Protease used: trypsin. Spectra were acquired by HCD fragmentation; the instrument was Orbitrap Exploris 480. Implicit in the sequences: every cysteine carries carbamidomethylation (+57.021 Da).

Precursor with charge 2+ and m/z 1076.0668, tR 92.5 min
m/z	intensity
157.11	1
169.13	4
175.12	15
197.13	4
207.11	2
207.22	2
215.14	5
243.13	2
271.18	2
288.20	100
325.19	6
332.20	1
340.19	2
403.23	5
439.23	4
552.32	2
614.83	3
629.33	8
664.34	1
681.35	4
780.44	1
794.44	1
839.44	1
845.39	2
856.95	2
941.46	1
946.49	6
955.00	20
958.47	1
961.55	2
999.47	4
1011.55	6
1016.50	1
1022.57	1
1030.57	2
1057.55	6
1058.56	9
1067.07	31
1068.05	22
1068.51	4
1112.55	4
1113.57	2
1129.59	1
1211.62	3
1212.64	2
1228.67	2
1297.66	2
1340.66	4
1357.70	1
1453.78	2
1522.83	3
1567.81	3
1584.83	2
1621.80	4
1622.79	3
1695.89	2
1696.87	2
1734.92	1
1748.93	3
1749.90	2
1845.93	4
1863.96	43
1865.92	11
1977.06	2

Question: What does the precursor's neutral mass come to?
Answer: 2150.119 Da = 2 × (m/z − 1.00728).

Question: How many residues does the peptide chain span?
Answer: Residue count: 18.

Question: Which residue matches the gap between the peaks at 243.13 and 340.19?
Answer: Here the gap is 97.06, a match for proline (P) with its residue mass of 97.05.

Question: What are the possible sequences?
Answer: EIPVQNIEVLCARPEDLR
ID confidence: 0.99
Alternative assignments: -

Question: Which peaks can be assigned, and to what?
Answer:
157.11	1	y1-H2O
169.13	4	PV-CO internal
175.12	15	y1
197.13	4	PV internal
207.11	2	?
207.22	2	?
215.14	5	a2
243.13	2	b2
271.18	2	y2-NH3
288.20	100	y2
325.19	6	PVQ internal
332.20	1	?
340.19	2	b3
403.23	5	y3
439.23	4	PVQN internal
552.32	2	PVQNI internal
614.83	3	y10^2
629.33	8	y5
664.34	1	b6-NH3
681.35	4	b6
780.44	1	?
794.44	1	b7
839.44	1	y7-NH3
845.39	2	?
856.95	2	y14^2
941.46	1	?
946.49	6	y16-NH3^2
955.00	20	y16^2
958.47	1	?
961.55	2	?
999.47	4	y8-NH3
1011.55	6	y17^2
1016.50	1	y8
1022.57	1	b9
1030.57	2	?
1057.55	6	?
1058.56	9	?
1067.07	31	p-H2O^2
1068.05	22	?
1068.51	4	?
1112.55	4	y9-NH3
1113.57	2	?
1129.59	1	y9
1211.62	3	y10-NH3
1212.64	2	?
1228.67	2	y10
1297.66	2	?
1340.66	4	y11-NH3
1357.70	1	y11
1453.78	2	y12-NH3
1522.83	3	b13
1567.81	3	y13-NH3
1584.83	2	y13
1621.80	4	?
1622.79	3	?
1695.89	2	y14-NH3
1696.87	2	?
1734.92	1	?
1748.93	3	b15
1749.90	2	?
1845.93	4	b16-H2O
1863.96	43	b16
1865.92	11	?
1977.06	2	b17

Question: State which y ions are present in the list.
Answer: y1, y2, y3, y5, y8, y9, y10, y11, y13, y14, y16 and y17.

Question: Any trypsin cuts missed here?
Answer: No missed sites.